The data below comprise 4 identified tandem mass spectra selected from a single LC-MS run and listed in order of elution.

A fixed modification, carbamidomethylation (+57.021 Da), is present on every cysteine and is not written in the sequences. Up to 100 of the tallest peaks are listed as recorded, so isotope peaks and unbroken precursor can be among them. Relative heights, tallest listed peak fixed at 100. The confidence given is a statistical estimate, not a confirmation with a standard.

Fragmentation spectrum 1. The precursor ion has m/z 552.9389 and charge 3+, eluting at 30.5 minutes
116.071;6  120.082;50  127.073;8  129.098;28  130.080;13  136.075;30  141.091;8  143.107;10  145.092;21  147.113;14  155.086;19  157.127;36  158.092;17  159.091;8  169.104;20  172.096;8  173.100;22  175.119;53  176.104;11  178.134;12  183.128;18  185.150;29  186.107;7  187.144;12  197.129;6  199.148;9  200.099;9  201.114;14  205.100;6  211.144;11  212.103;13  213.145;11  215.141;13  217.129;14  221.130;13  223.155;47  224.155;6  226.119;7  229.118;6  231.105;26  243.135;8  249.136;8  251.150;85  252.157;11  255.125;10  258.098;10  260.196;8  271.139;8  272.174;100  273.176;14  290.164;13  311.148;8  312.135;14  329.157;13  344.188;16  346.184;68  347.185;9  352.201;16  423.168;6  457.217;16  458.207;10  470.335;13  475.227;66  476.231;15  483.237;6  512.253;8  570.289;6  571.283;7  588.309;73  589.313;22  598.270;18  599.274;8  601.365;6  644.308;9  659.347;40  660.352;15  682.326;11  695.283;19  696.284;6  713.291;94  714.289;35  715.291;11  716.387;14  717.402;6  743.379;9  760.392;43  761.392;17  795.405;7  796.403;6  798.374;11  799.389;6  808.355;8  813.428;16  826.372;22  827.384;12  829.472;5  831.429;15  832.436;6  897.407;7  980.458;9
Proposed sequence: HLTMDDLATALEGNR [0.99]
Formula: C68H113N21O25S; Theoretical neutral mass: 1655.7937 Da
Fragment assignments:
| m/z | ion |
|---|---|
| 158.092 | y1-NH3 |
| 175.119 | y1 |
| 223.155 | a2 |
| 229.118 | int(DL) |
| 243.135 | int(LE) |
| 251.150 | b2 |
| 252.157 | b2 iso1 |
| 329.157 | y3-NH3 |
| 346.184 | y3 |
| 347.185 | y3 iso1 |
| 352.201 | b3 |
| 457.217 | y4-H2O |
| 458.207 | y4-NH3 |
| 475.227 | y4 |
| 476.231 | y4 iso1 |
| 483.237 | b4 |
| 570.289 | y5-H2O |
| 571.283 | y5-NH3 |
| 588.309 | y5 |
| 589.313 | y5 iso1 |
| 598.270 | b5 |
| 599.274 | b5 iso1 |
| 644.308 | y12-H2O²⁺ |
| 659.347 | y6 |
| 660.352 | y6 iso1 |
| 695.283 | b6-H2O |
| 696.284 | b6-H2O iso1 |
| 713.291 | b6 |
| 714.289 | b6 iso1 |
| 715.291 | b6 iso2 |
| 743.379 | y7-NH3 |
| 760.392 | y7 |
| 761.392 | y7 iso1 |
| 808.355 | b7-H2O |
| 813.428 | y8-H2O |
| 826.372 | b7 |
| 831.429 | y8 |
| 832.436 | y8 iso1 |
| 897.407 | b8 |
| 980.458 | b9-H2O |

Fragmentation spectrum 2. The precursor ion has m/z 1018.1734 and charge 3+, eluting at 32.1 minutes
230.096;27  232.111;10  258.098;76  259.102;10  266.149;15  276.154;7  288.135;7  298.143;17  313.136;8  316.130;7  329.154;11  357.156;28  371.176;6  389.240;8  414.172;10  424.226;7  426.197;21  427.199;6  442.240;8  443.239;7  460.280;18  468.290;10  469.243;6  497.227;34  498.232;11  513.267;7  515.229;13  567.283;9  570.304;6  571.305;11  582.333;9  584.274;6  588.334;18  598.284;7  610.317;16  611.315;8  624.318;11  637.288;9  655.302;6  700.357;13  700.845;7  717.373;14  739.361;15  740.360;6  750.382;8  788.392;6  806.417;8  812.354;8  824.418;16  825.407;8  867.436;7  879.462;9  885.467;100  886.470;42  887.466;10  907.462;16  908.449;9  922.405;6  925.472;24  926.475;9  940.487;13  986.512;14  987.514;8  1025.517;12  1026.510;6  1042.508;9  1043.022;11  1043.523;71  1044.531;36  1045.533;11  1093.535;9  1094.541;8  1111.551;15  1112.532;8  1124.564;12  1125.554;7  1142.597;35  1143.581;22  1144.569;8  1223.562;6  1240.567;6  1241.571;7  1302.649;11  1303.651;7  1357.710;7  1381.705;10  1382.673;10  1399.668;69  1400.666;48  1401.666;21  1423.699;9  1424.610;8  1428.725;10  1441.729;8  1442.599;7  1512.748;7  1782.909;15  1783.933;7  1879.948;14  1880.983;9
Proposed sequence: SLGPLGGGGQTWEGSGVLPCVGTPAEQALEK [0.99]
Formula: C132H210N36O45S; Theoretical neutral mass: 3051.4972 Da
Fragment assignments:
| m/z | ion |
|---|---|
| 276.154 | y2 |
| 288.135 | int(TW) |
| 316.130 | int(WE) |
| 357.156 | int(PCV) |
| 371.176 | int(LPC) |
| 389.240 | y3 |
| 426.197 | int(PAEQ) |
| 427.199 | int(PAEQ) iso1 |
| 460.280 | y4 |
| 468.290 | b5 |
| 513.267 | y10-H2O²⁺ |
| 515.229 | int(PCVGT) |
| 571.305 | y5-NH3 |
| 582.333 | b7 |
| 588.334 | y5 |
| 610.317 | int(PAEQAL) |
| 611.315 | int(PAEQAL) iso1 |
| 700.357 | y13²⁺ |
| 717.373 | y6 |
| 806.417 | y15²⁺ |
| 824.418 | b10 |
| 885.467 | y8 |
| 886.470 | y8 iso1 |
| 887.466 | y8 iso2 |
| 907.462 | b11-H2O |
| 908.449 | b11-NH3 |
| 925.472 | b11 |
| 926.475 | b11 iso1 |
| 986.512 | y9 |
| 987.514 | y9 iso1 |
| 1025.517 | y10-H2O |
| 1043.523 | y10 |
| 1044.531 | y10 iso1 |
| 1045.533 | y10 iso2 |
| 1093.535 | b12-H2O |
| 1094.541 | b12-H2O iso1 |
| 1111.551 | b12 |
| 1142.597 | y11 |
| 1223.562 | b13-NH3 |
| 1302.649 | y12 |
| 1303.651 | y12 iso1 |
| 1381.705 | y13-H2O |
| 1382.673 | y13-NH3 |
| 1399.668 | y13 |
| 1400.666 | y13 iso1 |
| 1401.666 | y13 iso2 |
| 1512.748 | y14 |

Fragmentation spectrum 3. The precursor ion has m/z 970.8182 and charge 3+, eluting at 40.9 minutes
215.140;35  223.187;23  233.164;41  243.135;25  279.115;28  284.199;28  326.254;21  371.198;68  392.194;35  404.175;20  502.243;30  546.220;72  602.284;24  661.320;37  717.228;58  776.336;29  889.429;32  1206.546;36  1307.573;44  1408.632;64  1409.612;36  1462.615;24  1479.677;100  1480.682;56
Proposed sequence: LEQMFLVALADTVATTSTELDENRDK [0.90]
Formula: C124H204N32O46S; Theoretical neutral mass: 2909.4328 Da
Fragment assignments:
| m/z | ion |
|---|---|
| 215.140 | a2 |
| 243.135 | b2 |
| 279.115 | int(MF) |
| 371.198 | b3 |
| 392.194 | int(MFL) |
| 661.320 | y5 |
| 776.336 | y6 |
| 889.429 | y7 |
| 1206.546 | y10 |
| 1307.573 | y11 |
| 1408.632 | y12 |
| 1479.677 | y13 |
| 1480.682 | y13 iso1 |

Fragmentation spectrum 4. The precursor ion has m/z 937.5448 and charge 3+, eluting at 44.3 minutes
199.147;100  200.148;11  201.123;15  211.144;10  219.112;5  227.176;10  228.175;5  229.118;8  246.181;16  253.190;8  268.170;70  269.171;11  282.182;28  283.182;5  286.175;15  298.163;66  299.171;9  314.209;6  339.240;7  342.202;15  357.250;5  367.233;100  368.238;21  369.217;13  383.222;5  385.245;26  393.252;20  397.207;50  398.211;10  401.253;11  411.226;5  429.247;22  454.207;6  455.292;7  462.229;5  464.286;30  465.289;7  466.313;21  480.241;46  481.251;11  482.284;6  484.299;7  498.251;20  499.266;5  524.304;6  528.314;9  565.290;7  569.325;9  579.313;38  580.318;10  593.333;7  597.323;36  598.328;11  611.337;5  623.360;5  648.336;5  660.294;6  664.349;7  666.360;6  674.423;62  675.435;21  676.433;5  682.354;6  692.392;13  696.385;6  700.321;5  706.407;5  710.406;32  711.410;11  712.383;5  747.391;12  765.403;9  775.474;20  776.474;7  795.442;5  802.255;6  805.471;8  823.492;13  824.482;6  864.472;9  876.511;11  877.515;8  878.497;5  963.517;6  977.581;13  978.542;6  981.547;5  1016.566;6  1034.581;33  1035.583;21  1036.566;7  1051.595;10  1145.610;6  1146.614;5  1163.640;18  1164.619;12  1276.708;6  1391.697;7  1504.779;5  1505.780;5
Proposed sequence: VVVSVPAEVTVILLDIEGTTTPIAFVK [0.98]
Formula: C131H220N28O39; Theoretical neutral mass: 2809.6092 Da
Fragment assignments:
| m/z | ion |
|---|---|
| 199.147 | b2 |
| 246.181 | y2 |
| 282.182 | int(PIA) |
| 283.182 | int(PIA) iso1 |
| 286.175 | int(VVS) |
| 314.209 | int(TVI) |
| 342.202 | int(LLD) |
| 357.250 | a4 |
| 367.233 | b4-H2O |
| 368.238 | b4-H2O iso1 |
| 385.245 | b4 |
| 393.252 | y3 |
| 397.207 | int(VPAE) |
| 398.211 | int(VPAE) iso1 |
| 429.247 | int(PIAF) |
| 464.286 | y4 |
| 465.289 | y4 iso1 |
| 528.314 | int(PIAFV) |
| 597.323 | int(PAEVTV) |
| 598.328 | int(PAEVTV) iso1 |
| 674.423 | y6 |
| 696.385 | y13²⁺ |
| 775.474 | y7 |
| 776.474 | y7 iso1 |
| 876.511 | y8 |
| 877.515 | y8 iso1 |
| 977.581 | y9 |
| 981.547 | b10 |
| 1016.566 | y10-H2O |
| 1034.581 | y10 |
| 1035.583 | y10 iso1 |
| 1145.610 | y11-H2O |
| 1146.614 | y11-H2O iso1 |
| 1163.640 | y11 |
| 1276.708 | y12 |

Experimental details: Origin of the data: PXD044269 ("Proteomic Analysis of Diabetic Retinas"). Origin (species): Mus musculus. The study asks how diabetes changes the retinal proteome and O-glycoproteome in mice. Retinas from streptozotocin-induced diabetic and vehicle-treated control mice were taken 12 weeks after injection and analysed by global GeLC-MS/MS proteomics, with a separate O-glycan enriched workflow. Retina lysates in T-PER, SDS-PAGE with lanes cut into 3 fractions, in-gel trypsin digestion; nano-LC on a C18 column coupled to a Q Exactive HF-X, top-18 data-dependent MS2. Cleavage enzyme: trypsin.